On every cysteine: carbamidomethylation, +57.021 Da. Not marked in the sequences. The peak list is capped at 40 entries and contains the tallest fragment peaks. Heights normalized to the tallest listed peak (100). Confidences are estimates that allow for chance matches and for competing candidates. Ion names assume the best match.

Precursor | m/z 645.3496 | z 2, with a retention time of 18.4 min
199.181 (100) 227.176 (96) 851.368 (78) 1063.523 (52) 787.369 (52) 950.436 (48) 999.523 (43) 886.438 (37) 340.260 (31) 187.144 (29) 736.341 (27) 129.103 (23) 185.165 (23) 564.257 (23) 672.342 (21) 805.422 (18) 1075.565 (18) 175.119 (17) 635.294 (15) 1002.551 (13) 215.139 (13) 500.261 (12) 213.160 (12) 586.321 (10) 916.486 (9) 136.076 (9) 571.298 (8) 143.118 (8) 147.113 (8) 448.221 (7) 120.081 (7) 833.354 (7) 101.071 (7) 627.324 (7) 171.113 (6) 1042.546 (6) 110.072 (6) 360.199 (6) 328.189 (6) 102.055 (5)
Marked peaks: 101.071 [immonium Q]; 175.119 [y1+]; 185.165 [internal-LV-CO]; 199.181 [a2+]; 213.160 [internal-LV]; 227.176 [b2+]; 328.189 [internal-LVD]; 340.260 [b3+]; 360.199 [y3+]; 500.261 [y5-CH4SO+]; 564.257 [y5+]; 571.298 [y6-CH4SO+]; 635.294 [y6+]; 672.342 [y7-CH4SO+]; 736.341 [y7+]; 787.369 [y8-CH4SO+]; 833.354 [y8-H2O+]; 851.368 [y8+]; 886.438 [y9-CH4SO+]; 950.436 [y9+]; 999.523 [y10-CH4SO+]; 1063.523 [y10+]
Candidate sequences: {"LILVDTAGM(ox)GQR": 0.99}
Modified residues: oxidation on M9
Elemental formula: C54H96N16O18S
Theoretical neutral mass: 1288.6809 Da
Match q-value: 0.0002
Source protein: Flagellar biosynthesis protein FlhF (VC_2068, Q9KQD2)
Species: Vibrio cholerae
Residues whose order the peaks leave open: G8-M9, G10-Q11

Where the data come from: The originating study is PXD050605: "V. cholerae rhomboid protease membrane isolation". Taxon: Vibrio cholerae O1 biovar El Tor str. N16961. Membrane fractions of Vibrio cholerae wild type, a glpG deletion mutant and an rssP insertion mutant were compared by label-free proteomics. The aim was to find proteins that need the rhomboid proteases GlpG or RssP for membrane localization. Conditions of this sample: strain: N16961; material: membrane fraction; fraction: gel band 10. The proteins had been digested by trypsin. The mass spectrometer was Orbitrap Fusion Lumos.